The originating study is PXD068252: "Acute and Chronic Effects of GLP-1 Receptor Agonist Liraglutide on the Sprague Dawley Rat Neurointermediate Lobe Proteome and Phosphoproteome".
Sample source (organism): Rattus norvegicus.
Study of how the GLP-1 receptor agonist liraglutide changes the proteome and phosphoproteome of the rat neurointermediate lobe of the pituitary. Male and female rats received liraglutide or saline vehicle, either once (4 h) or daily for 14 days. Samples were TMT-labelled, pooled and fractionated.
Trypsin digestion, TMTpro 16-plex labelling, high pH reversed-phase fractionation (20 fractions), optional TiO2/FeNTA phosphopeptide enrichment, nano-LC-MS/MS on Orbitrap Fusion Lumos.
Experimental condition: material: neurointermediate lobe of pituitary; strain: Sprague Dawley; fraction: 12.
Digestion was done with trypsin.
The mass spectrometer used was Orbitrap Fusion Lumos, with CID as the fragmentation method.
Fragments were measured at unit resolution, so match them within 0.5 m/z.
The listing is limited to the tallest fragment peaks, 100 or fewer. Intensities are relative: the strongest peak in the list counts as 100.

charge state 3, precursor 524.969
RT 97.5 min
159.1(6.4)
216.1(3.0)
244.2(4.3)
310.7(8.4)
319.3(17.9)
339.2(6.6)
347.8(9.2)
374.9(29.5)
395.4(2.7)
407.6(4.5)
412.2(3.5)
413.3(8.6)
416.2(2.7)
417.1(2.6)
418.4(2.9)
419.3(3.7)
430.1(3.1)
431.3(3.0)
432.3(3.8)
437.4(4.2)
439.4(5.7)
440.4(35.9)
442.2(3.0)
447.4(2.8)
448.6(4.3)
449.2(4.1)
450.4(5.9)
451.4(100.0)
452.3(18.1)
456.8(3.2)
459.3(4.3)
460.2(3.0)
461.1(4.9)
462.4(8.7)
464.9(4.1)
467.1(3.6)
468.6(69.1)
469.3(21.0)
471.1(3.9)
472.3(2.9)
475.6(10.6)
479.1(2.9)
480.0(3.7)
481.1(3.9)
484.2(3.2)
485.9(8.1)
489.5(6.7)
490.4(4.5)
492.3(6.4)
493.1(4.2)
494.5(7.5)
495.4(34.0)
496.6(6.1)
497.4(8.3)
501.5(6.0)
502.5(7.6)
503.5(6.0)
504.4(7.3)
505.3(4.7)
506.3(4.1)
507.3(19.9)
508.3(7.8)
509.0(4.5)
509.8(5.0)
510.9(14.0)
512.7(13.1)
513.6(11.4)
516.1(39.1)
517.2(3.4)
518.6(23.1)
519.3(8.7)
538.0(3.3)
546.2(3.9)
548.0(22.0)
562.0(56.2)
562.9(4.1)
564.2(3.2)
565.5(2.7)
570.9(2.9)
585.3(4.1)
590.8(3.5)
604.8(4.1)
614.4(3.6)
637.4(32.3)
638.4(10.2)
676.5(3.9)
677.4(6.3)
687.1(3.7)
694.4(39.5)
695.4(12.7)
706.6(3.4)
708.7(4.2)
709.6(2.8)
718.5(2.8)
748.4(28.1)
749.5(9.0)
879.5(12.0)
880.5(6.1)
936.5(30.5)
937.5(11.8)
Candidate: (tmtpro)-MLQAMGWK(tmtpro) (secure)
PTMs: a TMTpro tag on the N-terminus and a TMTpro tag on K8 | Monoisotopic mass: 1571.8813 Da | Organism: Rattus norvegicus | Observed mass: 1571.885 Da | Order not fixed by the main ion series: M1-L2, Q3-A4
Peaks accounted for:
- 159.1: immonium W
- 319.3: y2++
- 347.8: y3++
- 374.9: b4++
- 413.3: y4++
- 440.4: b5++
- 451.4: y1
- 452.3: y1 M+1
- 468.6: b6++
- 512.7: y6++
- 562.0: b7++
- 637.4: y2
- 638.4: y2 M+1
- 694.4: y3
- 695.4: y3 M+1
- 748.4: b4
- 749.5: b4 M+1
- 879.5: b5
- 880.5: b5 M+1
- 936.5: b6
- 937.5: b6 M+1